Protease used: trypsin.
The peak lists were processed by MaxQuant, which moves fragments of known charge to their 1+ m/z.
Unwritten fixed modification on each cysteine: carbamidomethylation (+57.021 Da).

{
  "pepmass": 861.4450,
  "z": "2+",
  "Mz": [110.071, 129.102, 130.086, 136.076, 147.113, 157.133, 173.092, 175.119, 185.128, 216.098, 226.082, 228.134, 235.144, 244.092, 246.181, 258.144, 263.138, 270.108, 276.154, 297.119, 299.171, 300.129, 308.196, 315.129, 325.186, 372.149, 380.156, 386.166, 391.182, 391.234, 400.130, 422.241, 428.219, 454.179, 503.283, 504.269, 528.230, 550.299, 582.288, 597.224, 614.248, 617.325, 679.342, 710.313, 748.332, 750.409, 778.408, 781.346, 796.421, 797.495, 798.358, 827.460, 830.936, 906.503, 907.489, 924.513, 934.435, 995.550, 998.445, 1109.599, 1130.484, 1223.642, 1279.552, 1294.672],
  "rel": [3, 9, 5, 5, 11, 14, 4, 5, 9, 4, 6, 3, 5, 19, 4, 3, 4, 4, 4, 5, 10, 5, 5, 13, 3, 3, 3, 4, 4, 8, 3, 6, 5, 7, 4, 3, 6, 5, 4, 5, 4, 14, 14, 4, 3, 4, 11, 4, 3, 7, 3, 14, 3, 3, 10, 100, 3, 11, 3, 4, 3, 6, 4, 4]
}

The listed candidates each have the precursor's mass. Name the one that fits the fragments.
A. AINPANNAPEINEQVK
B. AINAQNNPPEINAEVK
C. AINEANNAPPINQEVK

C
Matched b and y ions stand at 6 for A, 4 for B and 12 for C.

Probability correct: 85%
Alternatives: AINEANNAPPLNQEVK (15%)
Peaks accounted for (best match): 129.102 [y1-H2O], 130.086 [y1-NH3], 147.113 [y1], 157.133 [a2], 185.128 [b2], 216.098 [NE-CO internal], 226.082 [NE-H2O internal], 228.134 [IN internal], 244.092 [NE internal], 246.181 [y2], 297.119 [NEA-H2O internal], 299.171 [b3], 300.129 [ANN internal], 308.196 [PPI internal], 315.129 [NEA internal], 325.186 [PIN internal], 372.149 [NQE internal], 422.241 [PPIN internal], 503.283 [y4], 550.299 [PPINQ internal], 582.288 [PINQE internal], 617.325 [y5], 679.342 [PPINQE internal], 710.313 [b7-NH3], 781.346 [b8-NH3], 827.460 [y7], 906.503 [y8-H2O], 907.489 [y8-NH3], 924.513 [y8], 995.550 [y9], 1109.599 [y10], 1223.642 [y11], 1294.672 [y12]